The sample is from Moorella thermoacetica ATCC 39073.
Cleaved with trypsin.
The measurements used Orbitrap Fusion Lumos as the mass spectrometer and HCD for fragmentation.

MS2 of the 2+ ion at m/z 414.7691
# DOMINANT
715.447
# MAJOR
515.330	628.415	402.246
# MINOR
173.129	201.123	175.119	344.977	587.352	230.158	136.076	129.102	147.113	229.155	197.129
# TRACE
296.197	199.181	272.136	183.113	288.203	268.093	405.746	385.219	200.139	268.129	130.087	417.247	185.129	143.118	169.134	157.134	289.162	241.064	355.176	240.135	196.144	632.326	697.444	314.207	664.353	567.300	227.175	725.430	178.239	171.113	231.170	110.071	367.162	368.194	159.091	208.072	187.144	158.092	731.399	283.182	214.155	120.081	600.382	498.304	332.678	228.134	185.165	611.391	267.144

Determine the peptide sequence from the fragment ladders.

Taking the precursor at m/z 414.7691 with its charge of 2+, we get a neutral mass of 827.524 Da.

y ladder, starting at 19.018 for water plus a proton, read from the C-terminus:
y1 175.119: +156.101 = R
y2 289.162: +114.043 = N
y3 402.246: +113.084 = L/I
y4 515.330: +113.084 = L/I
y5 628.415: +113.085 = L/I
y6 715.447: +87.032 = S
What remains between the final y ion and the whole peptide (MH+)? 113.08 = L/I

b ladder, starting at 1.007 for a proton, read from the N-terminus:
b2 201.123: +200.116 = maybe L/I + S, or T + V; order not shown
b3 314.207: +113.084 = L/I

The peptide assignment is ISIILNR, for which the calculated mass is 827.523 Da. The mass differences alone cannot distinguish L from I.

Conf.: strong
What each peak is:
- 715.45: y6
- 515.33: y4
- 628.42: y5
- 402.25: y3
- 173.13: a2
- 201.12: b2
- 175.12: y1
- 296.20: b3-H2O
- 199.18: II-CO internal
- 272.14: y2-NH3
- 183.11: b2-H2O
- 385.22: y3-NH3
- 200.14: LN-CO internal
- 289.16: y2
- 314.21: b3
- 227.18: II internal
- 158.09: y1-NH3
- 498.30: y4-NH3
- 228.13: LN internal
- 611.39: y5-NH3